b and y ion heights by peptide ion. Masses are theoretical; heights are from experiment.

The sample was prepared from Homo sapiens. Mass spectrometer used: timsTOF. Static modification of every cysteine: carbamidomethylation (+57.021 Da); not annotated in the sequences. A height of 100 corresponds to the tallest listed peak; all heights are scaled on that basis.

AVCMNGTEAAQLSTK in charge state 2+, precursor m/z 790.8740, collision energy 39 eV
331.143:94 [b3]
335.193:99 [y3]
448.277:94 [y4]
462.184:86 [b4]
576.335:79 [y5]
718.409:100 [y7]
847.452:38 [y8]
948.500:83 [y9]
1005.521:44 [y10]

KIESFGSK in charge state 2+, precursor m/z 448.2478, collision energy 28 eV
234.145:10 [y2]
242.186:6 [b2]
291.166:18 [y3]
371.229:10 [b3]
438.235:12 [y4]
525.267:33 [y5]
605.329:6 [b5]
654.309:78 [y6]
662.351:9 [b6]
749.383:20 [b7]
767.393:100 [y7]

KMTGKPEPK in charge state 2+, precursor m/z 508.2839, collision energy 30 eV
244.166:73 [y2]
361.190:9 [b3]
470.261:41 [y4]
546.307:43 [b5]
643.360:63 [b6]
655.377:21 [y6]
756.425:63 [y7]
772.402:48 [b7]
869.455:43 [b8]
887.466:100 [y8]

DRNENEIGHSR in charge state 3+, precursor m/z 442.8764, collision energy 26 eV
228.619:48 [y4(2+)]
258.114:32 [b4(2+)]
262.151:20 [y2]
272.135:35 [b2]
285.161:57 [y5(2+)]
379.657:57 [b6(2+)]
386.178:41 [b3]
399.210:28 [y3]
456.231:99 [y4]
515.221:69 [b4]
533.239:55 [b9(2+)]
569.315:100 [y5]
629.264:55 [b5]
698.358:32 [y6]
758.306:63 [b6]
812.401:21 [y7]
928.412:17 [b8]

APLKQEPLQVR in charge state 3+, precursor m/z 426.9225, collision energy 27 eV
274.187:63 [y2]
402.246:100 [y3]
410.276:52 [b4]
499.293:77 [y8(2+)]
515.330:95 [y4]
612.383:79 [y5]
667.377:60 [b6]
741.425:55 [y6]
764.430:27 [b7]
869.484:65 [y7]
997.579:10 [y8]

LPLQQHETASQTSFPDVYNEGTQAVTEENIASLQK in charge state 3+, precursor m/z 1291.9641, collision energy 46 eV
475.287:28 [y4]
546.325:43 [y5]
659.409:50 [y6]
773.452:51 [y7]
947.495:85 [b8]
997.987:49 [y18(2+)]
1018.532:69 [b9]
1021.995:69 [b18(2+)]
1132.584:48 [y10]
1153.561:83 [y21(2+)]
1222.572:84 [b22(2+)]
1233.622:64 [b11]
1286.601:32 [b23(2+)]
1321.135:100 [y24(2+)]
1322.120:68 [b24(2+)]

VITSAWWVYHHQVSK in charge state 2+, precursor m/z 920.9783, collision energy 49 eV
314.207:69 [b3]
333.213:62 [y3]
461.272:100 [y4]
598.331:59 [y5]
658.356:62 [b6]
735.390:63 [y6]
898.453:52 [y7]
997.521:82 [y8]
1183.601:59 [y9]
1369.680:10 [y10]
1440.717:9 [y11]
1628.797:36 [y13]

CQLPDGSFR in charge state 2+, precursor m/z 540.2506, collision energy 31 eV
289.096:13 [b2]
402.181:13 [b3]
466.241:13 [y4]
581.268:13 [y5]
678.321:100 [y6]
791.405:39 [y7]
919.463:7 [y8]

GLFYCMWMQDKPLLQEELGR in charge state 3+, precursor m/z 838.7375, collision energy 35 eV
318.181:34 [b3]
345.224:53 [y3]
366.188:100 [y6(2+)]
481.245:48 [b4]
591.846:38 [y10(2+)]
603.310:32 [y5]
641.275:39 [b5]
649.359:40 [y11(2+)]
713.388:43 [y12(2+)]
731.368:43 [y6]
772.316:20 [b6]
778.909:69 [y13(2+)]
844.452:38 [y7]
871.948:33 [y14(2+)]
892.422:52 [b14(2+)]
937.469:47 [y15(2+)]
957.536:5 [y8]
958.395:38 [b7]
1017.484:29 [y16(2+)]
1054.589:16 [y9]
1089.435:18 [b8]
1099.016:43 [y17(2+)]
1142.036:16 [b18(2+)]
1172.550:24 [y18(2+)]
1182.684:23 [y10]
1217.494:12 [b9]

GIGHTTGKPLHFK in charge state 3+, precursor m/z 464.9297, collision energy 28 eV
272.666:31 [y4(2+)]
294.181:27 [y2]
321.192:33 [y5(2+)]
365.193:10 [b4]
425.233:17 [b9(2+)]
431.240:36 [y3]
466.241:16 [b5]
481.775:25 [b10(2+)]
514.798:22 [y9(2+)]
544.324:17 [y4]
550.304:22 [b11(2+)]
567.289:13 [b6]
611.838:100 [y11(2+)]
624.310:37 [b7]
641.377:71 [y5]
668.380:33 [y12(2+)]
752.405:15 [b8]
769.472:26 [y6]
826.493:3 [y7]
927.541:21 [y8]
962.542:19 [b10]
1028.589:19 [y9]